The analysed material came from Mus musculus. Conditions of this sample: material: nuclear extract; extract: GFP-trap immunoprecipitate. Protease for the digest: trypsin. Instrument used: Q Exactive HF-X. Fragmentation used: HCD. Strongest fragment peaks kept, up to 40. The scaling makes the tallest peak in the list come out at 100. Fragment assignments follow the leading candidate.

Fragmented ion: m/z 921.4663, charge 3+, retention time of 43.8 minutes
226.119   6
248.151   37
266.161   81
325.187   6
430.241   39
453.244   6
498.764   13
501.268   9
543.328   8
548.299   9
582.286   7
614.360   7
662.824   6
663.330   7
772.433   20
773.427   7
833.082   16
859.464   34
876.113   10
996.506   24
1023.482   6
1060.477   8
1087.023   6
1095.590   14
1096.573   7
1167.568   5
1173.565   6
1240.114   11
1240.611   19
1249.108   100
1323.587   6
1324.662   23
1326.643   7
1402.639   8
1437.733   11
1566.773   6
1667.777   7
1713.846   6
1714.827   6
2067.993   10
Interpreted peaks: 226.119 (internal PGA), 248.151 (b2-H2O), 266.161 (b2), 325.187 (internal PGAV), 430.241 (y4), 453.244 (internal PGAVQ), 498.764 (y10(2+)), 543.328 (y5), 548.299 (y11(2+)), 582.286 (internal PGAVQE), 614.360 (y6), 662.824 (y14(2+)), 663.330 (b12(2+)), 772.433 (y8), 833.082 (y25(3+)), 859.464 (y9), 996.506 (y10), 1087.023 (y21(2+)), 1095.590 (y11), 1240.114 (y25-H2O(2+)), 1240.611 (y25-NH3(2+)), 1249.108 (y25(2+)), 1324.662 (y14), 1437.733 (y15), 1566.773 (y16), 1667.777 (b16), 1713.846 (y17)
Rank 1: HKPGAVQETTFELGGDVHSGTALPASR (prob. 99%)
Chemical formula: C119H188N36O40
Monoisotopic mass: 2761.3784 Da
Precursor error: -0.5 ppm
Matched intensity: 85%
Bonds covered: 13 of 26
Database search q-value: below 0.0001
From protein: Afadin (Afdn, Q9QZQ1)
Neutral mass: 2761.377 Da